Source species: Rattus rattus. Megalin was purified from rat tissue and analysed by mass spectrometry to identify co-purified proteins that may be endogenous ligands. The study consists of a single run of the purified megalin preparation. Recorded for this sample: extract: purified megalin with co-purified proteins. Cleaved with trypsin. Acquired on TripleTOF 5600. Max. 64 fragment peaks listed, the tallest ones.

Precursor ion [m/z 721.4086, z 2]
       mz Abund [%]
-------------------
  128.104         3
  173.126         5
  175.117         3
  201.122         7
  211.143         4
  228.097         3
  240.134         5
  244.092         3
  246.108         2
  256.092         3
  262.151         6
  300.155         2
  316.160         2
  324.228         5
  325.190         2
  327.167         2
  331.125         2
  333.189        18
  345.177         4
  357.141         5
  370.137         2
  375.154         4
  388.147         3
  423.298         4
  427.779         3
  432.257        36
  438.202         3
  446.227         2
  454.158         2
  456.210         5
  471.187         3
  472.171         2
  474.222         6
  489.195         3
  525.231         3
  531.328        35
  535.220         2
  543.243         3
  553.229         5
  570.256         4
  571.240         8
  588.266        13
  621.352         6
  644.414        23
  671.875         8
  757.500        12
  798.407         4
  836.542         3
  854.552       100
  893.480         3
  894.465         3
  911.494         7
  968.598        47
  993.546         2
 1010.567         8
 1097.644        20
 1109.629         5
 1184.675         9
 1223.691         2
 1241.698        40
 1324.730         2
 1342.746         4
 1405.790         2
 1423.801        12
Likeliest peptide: VTGSENPLLVVASR
Assignment confidence: confident
Other possibilities: none found
Elemental formula: C62H108N18O21 | Calculated mass: 1440.7936 Da | Error: +6.2 ppm | Cleavages seen: 13 of 13 | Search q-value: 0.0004 | Measured neutral mass: 1440.803 Da | Order taken from the database: none
Peak labels:
ion	m/z
a2	173.126
y1	175.117
b2	201.122
b3-H2O	240.134
y2	262.151
y3-NH3	316.160
PLL internal	324.228
NPL internal	325.190
b4-H2O	327.167
SEN internal	331.125
y3	333.189
b4	345.177
TGSE internal	375.154
GSEN internal	388.147
PLLV internal	423.298
y8++	427.779
y4	432.257
a5	446.227
b5-H2O	456.210
b5	474.222
y5	531.328
b6-H2O	570.256
b6-NH3	571.240
b6	588.266
y12++	621.352
y6	644.414
y13++	671.875
y7	757.500
b8	798.407
y8-H2O	836.542
y8	854.552
b9-H2O	893.480
b9-NH3	894.465
b9	911.494
y9	968.598
b10-NH3	993.546
b10	1010.567
y10	1097.644
b11	1109.629
y11	1184.675
y12-H2O	1223.691
y12	1241.698
y13-H2O	1324.730
y13	1342.746